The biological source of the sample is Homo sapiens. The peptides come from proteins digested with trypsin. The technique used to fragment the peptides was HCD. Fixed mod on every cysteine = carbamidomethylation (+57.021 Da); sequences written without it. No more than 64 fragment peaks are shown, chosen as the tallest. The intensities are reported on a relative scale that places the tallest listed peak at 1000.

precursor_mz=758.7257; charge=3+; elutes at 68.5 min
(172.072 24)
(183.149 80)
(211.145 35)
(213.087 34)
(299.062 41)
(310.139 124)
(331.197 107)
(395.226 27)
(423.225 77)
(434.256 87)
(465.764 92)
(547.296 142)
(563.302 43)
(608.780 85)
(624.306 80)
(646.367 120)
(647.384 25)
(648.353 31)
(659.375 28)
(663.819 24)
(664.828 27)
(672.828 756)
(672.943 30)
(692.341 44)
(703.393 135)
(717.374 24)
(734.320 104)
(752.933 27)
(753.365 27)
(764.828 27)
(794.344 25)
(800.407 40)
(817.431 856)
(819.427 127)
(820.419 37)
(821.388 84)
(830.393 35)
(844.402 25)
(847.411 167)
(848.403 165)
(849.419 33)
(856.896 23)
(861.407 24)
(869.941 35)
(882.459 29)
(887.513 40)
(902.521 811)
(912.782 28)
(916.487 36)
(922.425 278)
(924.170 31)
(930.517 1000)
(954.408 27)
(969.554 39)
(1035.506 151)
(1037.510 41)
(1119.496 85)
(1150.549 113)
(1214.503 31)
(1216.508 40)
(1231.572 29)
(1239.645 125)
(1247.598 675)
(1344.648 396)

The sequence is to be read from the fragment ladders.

A neutral mass of 2273.155 Da follows from the precursor at m/z 758.7257 with charge 3+.

y series read C-terminus first; origin at water plus a proton (19.018):
y? 434.256: +415.238 = an unassigned stretch
y? 563.302: +129.046 = E
y? 692.341: +129.039 = E
y? 821.388: +129.047 = E
y? 922.425: +101.037 = T
y? 1035.506: +113.081 = L/I
y? 1150.549: +115.043 = D
y? 1247.598: +97.049 = P
y? 1344.648: +97.050 = P
What is left from the last y ion to MH+: 929.51 = an unassigned stretch

Take a proton (1.007) as the start and read the b series from the N-terminus:
b? 547.296: +546.289 = an unassigned stretch
b? 646.367: +99.071 = V
b? 703.393: +57.026 = G
b? 817.431: +114.038 = N
b? 930.517: +113.086 = L/I
b? 1239.645: +309.128 = an unassigned stretch

Putting the steps together: <546.289>VGNLPPDLTEEE<415.238>. This is not a full sequence. I and L are not distinguished.

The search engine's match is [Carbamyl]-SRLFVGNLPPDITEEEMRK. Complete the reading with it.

546.289 = [Carbamyl]-SRLF (calculated 546.291)
415.238 = MRK (calculated 415.237)
Whole peptide: calculated 2273.147 Da, measured 2273.155.

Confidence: high, 99%
What each peak is:
internal-GN 172.072
internal-LP-CO 183.149
internal-LP 211.145
internal-PD 213.087
internal-PPD 310.139
internal-LPPD 423.225
y3 434.256
b8(2+) 465.764
b4 547.296
y4 563.302
y10(2+) 624.306
b5 646.367
y11-H2O(2+) 663.819
y11(2+) 672.828
y5 692.341
b6 703.393
b7-NH3 800.407
b7 817.431
y6 821.388
a8 902.521
y7 922.425
b8 930.517
y8 1035.506
y9 1150.549
b11 1239.645
y10 1247.598
y11 1344.648